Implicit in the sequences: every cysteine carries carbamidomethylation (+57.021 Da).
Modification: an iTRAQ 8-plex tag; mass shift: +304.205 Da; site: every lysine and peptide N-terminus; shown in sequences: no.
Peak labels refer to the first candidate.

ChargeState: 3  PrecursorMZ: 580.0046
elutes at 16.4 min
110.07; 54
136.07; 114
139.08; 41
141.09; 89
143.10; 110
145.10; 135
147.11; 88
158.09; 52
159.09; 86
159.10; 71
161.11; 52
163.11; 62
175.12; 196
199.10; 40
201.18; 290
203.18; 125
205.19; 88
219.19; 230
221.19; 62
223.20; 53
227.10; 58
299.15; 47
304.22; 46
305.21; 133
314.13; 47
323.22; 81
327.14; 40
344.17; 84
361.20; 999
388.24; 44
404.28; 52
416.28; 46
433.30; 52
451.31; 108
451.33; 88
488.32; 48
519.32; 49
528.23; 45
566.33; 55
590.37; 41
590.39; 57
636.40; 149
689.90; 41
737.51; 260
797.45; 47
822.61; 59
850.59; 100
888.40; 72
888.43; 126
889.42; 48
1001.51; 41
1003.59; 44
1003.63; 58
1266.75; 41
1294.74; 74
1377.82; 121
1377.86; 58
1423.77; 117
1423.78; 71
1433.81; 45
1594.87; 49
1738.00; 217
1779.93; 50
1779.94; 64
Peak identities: 175.12 -> y1; 361.20 -> y2; 888.43 -> y7; 1001.51 -> y8; 737.51 -> b1; 850.59 -> b2; 1377.82 -> b7; 158.09 -> y1-NH3; 344.17 -> y2-NH3; 822.61 -> a2; 1738.00 -> parent; 314.13 -> int. PES; 528.23 -> int. PESVD; 159.09 -> imm W; 305.21 -> whole tag
Proposed sequence: KLPESVDWR (0.95)
Modifications: only the fixed ones
Elemental formula: C65[13C]14H128N20[15N]2O21
Calculated monoisotopic mass: 1737.0035 Da
Precursor error: -6.6 ppm
Bond coverage: 4 of 8
Measured neutral mass: 1736.992 Da
Peptide ends: one end was not made by the enzyme
Residues the ladder does not order: P3-D7

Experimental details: Origin (species): Arachis hypogaea. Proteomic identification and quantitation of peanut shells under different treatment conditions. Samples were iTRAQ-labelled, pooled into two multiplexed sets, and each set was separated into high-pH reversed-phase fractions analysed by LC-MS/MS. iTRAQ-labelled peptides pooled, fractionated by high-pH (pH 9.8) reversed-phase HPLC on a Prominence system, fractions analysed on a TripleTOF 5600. Conditions of this sample: run type: fraction series; material: shell; extract: high-pH reversed-phase peptide fraction; itraq channels: mixed treatment conditions. Enzymatic digestion was performed using trypsin. Measurements were performed with TripleTOF 5600 as the instrument.